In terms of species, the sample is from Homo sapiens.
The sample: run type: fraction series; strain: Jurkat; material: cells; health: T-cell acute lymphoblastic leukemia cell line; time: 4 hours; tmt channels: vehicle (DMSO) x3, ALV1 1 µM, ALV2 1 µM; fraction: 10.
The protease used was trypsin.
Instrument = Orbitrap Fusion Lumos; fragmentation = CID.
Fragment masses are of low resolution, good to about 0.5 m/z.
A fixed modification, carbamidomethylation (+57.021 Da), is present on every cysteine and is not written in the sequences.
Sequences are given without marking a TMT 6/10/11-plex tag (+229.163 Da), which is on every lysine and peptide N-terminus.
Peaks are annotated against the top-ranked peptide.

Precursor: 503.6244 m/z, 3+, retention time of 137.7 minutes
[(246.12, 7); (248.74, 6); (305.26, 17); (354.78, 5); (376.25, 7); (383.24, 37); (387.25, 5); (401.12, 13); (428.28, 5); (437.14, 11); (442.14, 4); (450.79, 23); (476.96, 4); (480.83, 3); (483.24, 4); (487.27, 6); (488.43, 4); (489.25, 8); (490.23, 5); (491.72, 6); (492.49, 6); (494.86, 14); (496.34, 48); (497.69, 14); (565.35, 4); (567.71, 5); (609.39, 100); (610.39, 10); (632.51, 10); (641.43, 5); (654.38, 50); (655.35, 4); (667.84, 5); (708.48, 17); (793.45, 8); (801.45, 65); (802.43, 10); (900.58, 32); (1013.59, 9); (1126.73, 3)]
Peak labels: y5 (609.39); b4 (801.45); b3 (654.38); y4 (496.34); y3 (383.24); b5 (900.58); b5^2 (450.79); y6 (708.48); y5^2 (305.26); p-18^3 (497.69); b8^2 (632.51); y5 M+1 (610.39); b4 M+1 (802.43); b6 (1013.59); y2 (246.12); y4^2 (248.74); y6^2 (354.78); y7^2 (428.28); b9^2 (667.84); b3 M+1 (655.35); b7 (1126.73)
Potential peptides:
1. FYNFVILHAR: firm
PTMs: only the fixed ones
Molecular formula: C71[13C]4H110N17[15N]O15
Monoisotopic mass: 1507.8503 Da
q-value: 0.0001
Protein: TIR domain-containing adapter molecule 1 (TICAM1, Q8IUC6)
Residues: 394-403